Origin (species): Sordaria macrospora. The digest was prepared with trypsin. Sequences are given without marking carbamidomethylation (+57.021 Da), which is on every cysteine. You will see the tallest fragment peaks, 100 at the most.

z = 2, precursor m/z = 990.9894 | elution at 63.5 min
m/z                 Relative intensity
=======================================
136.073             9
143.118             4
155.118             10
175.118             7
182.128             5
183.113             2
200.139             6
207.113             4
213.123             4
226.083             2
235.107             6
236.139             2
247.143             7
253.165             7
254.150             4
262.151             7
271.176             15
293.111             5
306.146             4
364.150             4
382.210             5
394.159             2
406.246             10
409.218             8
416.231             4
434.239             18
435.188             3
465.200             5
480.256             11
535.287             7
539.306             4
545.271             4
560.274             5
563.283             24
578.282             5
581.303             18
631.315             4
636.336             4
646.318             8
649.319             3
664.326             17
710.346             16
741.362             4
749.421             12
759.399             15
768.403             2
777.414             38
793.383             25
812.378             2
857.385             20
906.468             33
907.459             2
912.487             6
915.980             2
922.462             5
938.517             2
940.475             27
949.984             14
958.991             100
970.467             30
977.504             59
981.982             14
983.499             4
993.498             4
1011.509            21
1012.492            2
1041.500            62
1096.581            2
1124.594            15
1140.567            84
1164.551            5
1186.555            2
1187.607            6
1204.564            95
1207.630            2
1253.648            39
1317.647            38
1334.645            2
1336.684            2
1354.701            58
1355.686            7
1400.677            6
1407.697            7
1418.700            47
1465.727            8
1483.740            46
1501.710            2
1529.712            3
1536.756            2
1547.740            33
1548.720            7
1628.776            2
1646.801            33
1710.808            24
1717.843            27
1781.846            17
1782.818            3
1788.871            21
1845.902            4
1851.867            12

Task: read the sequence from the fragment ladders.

At charge 2+, a precursor m/z of 990.9894 gives a neutral mass of 1979.964 Da.

y ions, from the C-terminus, starting at water plus a proton (19.018):
y1 175.118: +156.100 = R
y2 262.151: +87.033 = S
y3 409.218: +147.067 = F
y4 480.256: +71.038 = A
y5 581.303: +101.047 = T
y6 710.346: +129.043 = E
y7 857.385: +147.039 = M(+15.99)
y8 970.467: +113.082 = L/I
y9 1041.500: +71.033 = A
y10 1204.564: +163.064 = Y
y11 1317.647: +113.083 = L/I
y12 1418.700: +101.053 = T
y13 1547.740: +129.040 = E
y14 1710.808: +163.068 = Y
y15 1781.846: +71.038 = A
Last y -> MH+ (whole peptide): 199.13 = a gap (could be A + K, in either order)

b series | from N-terminus | start H+ (1.007):
b2 200.139: +199.132 = a gap (could be A + K, in either order)
b3 271.176: +71.037 = A
b4 434.239: +163.063 = Y
b5 563.283: +129.044 = E
b6 664.326: +101.043 = T
b7 777.414: +113.088 = L/I
b8 940.475: +163.061 = Y
b9 1011.509: +71.034 = A
b10 1124.594: +113.085 = L/I
b12 1400.677: +276.083 = a gap (could be E + M(+15.99), in either order)
b13 1501.710: +101.033 = T

Partial sequence: [gap 199.132]AYETLYALM[+15.9949]ETAFSR. Leu and Ile weigh the same, so both are written L.

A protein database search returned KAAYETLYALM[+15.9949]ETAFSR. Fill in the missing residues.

Gap 199.132 -> KA (199.132)
Whole peptide: calculated 1979.966 Da, measured 1979.964.

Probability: 99%
Peak identities:
* 136.073 = immonium Y
* 175.118 = y1
* 182.128 = b2-H2O
* 183.113 = b2-NH3
* 200.139 = b2
* 207.113 = int. AY-CO
* 235.107 = int. AY
* 253.165 = b3-H2O
* 254.150 = b3-NH3
* 262.151 = y2
* 271.176 = b3
* 293.111 = int. YE
* 306.146 = int. AAY
* 364.150 = int. AYE
* 394.159 = int. YET
* 406.246 = a4
* 409.218 = y3
* 416.231 = b4-H2O
* 434.239 = b4
* 435.188 = int. AAYE
* 465.200 = int. AYET
* 480.256 = y4
* 535.287 = a5
* 545.271 = b5-H2O
* 563.283 = b5
* 581.303 = y5
* 636.336 = a6
* 646.318 = b6-H2O
* 664.326 = b6
* 710.346 = y6
* 749.421 = a7
* 759.399 = b7-H2O
* 777.414 = b7
* 793.383 = y7-CH4SO
* 857.385 = y7
* 906.468 = y8-CH4SO
* 912.487 = a8
* 922.462 = b8-H2O
* 940.475 = b8
* 958.991 = p-CH4SO++
* 970.467 = y8
* 977.504 = y9-CH4SO
* 981.982 = p-H2O++
* 993.498 = b9-H2O
* 1011.509 = b9
* 1041.500 = y9
* 1124.594 = b10
* 1140.567 = y10-CH4SO
* 1186.555 = y10-H2O
* 1204.564 = y10
* 1207.630 = b11-CH4SO
* 1253.648 = y11-CH4SO
* 1317.647 = y11
* 1336.684 = b12-CH4SO
* 1354.701 = y12-CH4SO
* 1400.677 = b12
* 1418.700 = y12
* 1483.740 = y13-CH4SO
* 1501.710 = b13
* 1547.740 = y13
* 1646.801 = y14-CH4SO
* 1710.808 = y14
* 1717.843 = y15-CH4SO
* 1781.846 = y15
* 1788.871 = y16-CH4SO